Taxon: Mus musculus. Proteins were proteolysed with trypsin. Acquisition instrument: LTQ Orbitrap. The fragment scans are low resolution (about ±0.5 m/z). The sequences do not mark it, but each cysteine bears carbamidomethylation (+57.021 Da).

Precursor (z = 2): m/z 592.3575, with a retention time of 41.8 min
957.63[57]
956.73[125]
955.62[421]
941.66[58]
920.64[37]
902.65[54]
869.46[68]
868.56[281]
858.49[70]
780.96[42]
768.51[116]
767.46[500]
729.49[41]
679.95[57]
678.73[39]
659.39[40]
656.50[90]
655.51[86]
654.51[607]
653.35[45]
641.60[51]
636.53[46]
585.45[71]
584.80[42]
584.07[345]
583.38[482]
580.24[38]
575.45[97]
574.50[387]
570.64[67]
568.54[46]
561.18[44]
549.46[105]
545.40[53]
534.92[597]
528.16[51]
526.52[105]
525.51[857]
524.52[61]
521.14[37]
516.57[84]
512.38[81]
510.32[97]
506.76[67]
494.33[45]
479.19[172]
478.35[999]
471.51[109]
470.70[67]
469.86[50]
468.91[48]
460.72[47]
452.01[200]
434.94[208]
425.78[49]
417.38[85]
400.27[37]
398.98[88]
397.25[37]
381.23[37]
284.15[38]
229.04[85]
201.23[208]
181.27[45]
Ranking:
#1 DISTLEPLK[Label:13C(6)]R[Label:13C(6)], probability 99%
PTMs: a heavy SILAC label on K9 and a heavy SILAC label on R10; Monoisotopic mass: 1182.7011 Da; Intensity explained: 64%; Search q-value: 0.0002; Observed mass: 1182.700 Da; Order not fixed by the main ion series: P7-K9
Marked peaks: y1+ (181.27), a2+ (201.23), b2+ (229.04), b4+ (417.38), y7++ (434.94), y8++ (478.35), b5-H2O+ (512.38), y4+ (525.51), y4+ isotope (526.52), y9++ (534.92), precursor-H2O++ (583.38), y5-H2O+ (636.53), y5+ (654.51), y5+ isotope (655.51), b6+ (659.39), y6+ (767.46), y6+ isotope (768.51), y7+ (868.56), y8+ (955.62), y8+ isotope (956.73)